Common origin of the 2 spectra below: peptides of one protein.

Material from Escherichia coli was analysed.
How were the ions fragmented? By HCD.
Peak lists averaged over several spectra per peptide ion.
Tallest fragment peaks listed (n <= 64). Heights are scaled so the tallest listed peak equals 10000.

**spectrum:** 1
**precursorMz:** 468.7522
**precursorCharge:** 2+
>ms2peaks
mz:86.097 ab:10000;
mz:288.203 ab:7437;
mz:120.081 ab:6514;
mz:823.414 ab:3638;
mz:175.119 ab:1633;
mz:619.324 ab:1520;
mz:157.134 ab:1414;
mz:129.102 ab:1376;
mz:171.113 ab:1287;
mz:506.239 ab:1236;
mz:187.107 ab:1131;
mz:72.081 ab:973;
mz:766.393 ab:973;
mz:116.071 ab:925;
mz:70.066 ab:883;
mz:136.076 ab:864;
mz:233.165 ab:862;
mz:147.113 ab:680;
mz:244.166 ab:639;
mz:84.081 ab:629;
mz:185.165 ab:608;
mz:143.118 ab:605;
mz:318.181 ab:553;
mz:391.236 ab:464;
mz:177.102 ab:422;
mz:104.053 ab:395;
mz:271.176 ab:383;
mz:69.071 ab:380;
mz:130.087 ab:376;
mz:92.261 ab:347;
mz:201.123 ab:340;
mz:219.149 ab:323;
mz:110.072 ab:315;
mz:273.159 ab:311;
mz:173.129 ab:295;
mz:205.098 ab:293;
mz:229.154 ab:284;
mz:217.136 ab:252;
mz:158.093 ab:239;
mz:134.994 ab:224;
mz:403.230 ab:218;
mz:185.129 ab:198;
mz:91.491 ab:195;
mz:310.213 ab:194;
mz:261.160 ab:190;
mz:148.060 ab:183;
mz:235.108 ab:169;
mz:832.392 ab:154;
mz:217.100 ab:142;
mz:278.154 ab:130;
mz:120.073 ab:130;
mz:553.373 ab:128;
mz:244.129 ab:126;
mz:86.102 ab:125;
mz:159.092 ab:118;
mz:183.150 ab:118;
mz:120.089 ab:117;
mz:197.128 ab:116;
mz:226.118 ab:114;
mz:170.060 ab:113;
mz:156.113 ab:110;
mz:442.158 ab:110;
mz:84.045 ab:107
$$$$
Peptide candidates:
1. IGFLCDIR	99%
Labelled peaks: 86.097 is Imm-L/I, 120.081 is Imm-F, 143.118 is a2, 158.093 is y1-NH3, 171.113 is b2, 175.119 is y1, 177.102 is internal-GF-CO, 205.098 is internal-GF, 217.100 is internal-LC, 233.165 is internal-FL-CO, 261.160 is internal-FL, 271.176 is y2-NH3, 288.203 is y2, 318.181 is b3, 403.230 is y3, 506.239 is y4, 619.324 is y5, 766.393 is y6, 823.414 is y7

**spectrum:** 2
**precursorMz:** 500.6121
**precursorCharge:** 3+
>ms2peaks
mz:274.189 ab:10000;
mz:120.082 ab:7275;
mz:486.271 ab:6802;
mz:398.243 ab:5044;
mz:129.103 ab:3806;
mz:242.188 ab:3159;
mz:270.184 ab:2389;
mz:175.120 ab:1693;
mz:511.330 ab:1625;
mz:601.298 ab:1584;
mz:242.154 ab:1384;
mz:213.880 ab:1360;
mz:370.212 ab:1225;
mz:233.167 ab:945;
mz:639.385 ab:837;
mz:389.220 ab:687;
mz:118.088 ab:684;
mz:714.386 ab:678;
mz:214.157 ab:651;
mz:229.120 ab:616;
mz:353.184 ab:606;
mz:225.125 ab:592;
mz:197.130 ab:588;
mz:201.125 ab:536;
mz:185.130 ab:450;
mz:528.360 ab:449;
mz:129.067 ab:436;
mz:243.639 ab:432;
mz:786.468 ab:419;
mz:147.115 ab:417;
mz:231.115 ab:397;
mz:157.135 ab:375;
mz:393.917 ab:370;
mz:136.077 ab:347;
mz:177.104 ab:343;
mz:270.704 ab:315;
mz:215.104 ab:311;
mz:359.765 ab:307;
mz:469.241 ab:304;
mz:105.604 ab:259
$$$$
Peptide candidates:
1. (cam)-VLQLQFIDPDVR	99%
Labelled peaks: 120.082 is Imm-F, 129.103 is a1, 175.120 is y1, 201.125 is internal-ID-CO, 214.157 is internal-LQ-CO, 215.104 is internal-DV, 229.120 is internal-ID, 242.154 is internal-LQ, 242.188 is a2, 243.639 is y4++, 270.184 is b2, 274.189 is y2, 370.212 is internal-QLQ, 389.220 is y3, 398.243 is b3, 469.241 is y4-NH3, 486.271 is y4, 511.330 is b4, 601.298 is y5, 639.385 is b5, 714.386 is y6, 786.468 is b6

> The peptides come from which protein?
UPF0227 protein YcfP (ycfP, P0A8E1).

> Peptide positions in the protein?
VLQLQFIDPDVR (19-30), IGFLCDIR (77-84).

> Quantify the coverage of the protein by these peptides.
In residues: 20 of 180, or 11%.